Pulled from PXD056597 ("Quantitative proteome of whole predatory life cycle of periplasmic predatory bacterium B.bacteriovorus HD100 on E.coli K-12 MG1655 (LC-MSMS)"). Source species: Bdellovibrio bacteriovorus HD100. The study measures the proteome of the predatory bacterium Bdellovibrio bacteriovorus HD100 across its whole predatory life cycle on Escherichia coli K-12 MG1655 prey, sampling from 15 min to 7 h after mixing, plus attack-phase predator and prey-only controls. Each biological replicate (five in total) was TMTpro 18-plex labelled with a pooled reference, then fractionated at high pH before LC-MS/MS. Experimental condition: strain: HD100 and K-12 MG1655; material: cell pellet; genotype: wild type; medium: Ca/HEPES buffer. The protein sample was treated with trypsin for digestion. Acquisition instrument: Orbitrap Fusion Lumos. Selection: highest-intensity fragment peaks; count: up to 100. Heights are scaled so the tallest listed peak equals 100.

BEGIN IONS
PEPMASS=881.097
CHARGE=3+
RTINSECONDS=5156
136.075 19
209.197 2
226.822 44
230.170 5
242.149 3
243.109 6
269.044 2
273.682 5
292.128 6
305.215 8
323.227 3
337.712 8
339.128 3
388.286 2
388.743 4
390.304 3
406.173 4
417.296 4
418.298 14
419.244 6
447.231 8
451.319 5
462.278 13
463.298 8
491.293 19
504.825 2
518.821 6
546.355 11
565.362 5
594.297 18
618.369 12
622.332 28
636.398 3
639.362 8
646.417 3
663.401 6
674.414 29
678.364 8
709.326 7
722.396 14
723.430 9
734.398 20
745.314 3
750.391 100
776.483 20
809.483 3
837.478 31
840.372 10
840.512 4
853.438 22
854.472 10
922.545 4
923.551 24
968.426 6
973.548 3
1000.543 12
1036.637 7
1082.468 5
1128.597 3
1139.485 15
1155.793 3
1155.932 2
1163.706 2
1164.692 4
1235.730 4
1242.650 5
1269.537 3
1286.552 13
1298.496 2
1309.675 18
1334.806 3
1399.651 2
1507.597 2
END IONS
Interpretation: [+304.2071]-IQQYYQNLFGNQMDFGSQR (confidence 99%)
Modifications: a TMTpro tag on the N-terminus
Share of listed intensity explained: 32%
Backbone bonds with an ion: 15 of 18
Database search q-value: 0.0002
Source protein: Uncharacterized protein (Bd2456, Q6MKE2)
Precursor neutral mass: 2640.269 Da
Marked peaks: y4 (447.231), y5 (594.297), y6 (709.326), y7 (840.372), y8 (968.426), y9 (1082.468), y10 (1139.485), y11 (1286.552), y12 (1399.651), b1 (418.298), b2 (546.355), b3 (674.414), b4 (837.478), b5 (1000.543), b6 (1128.597), b7 (1242.650), y11-NH3 (1269.537), a1 (390.304), a3 (646.417), a4 (809.483), int(FGS) (292.128), int(YQN) (406.173), imm(Y) (136.075), intact tag (305.215)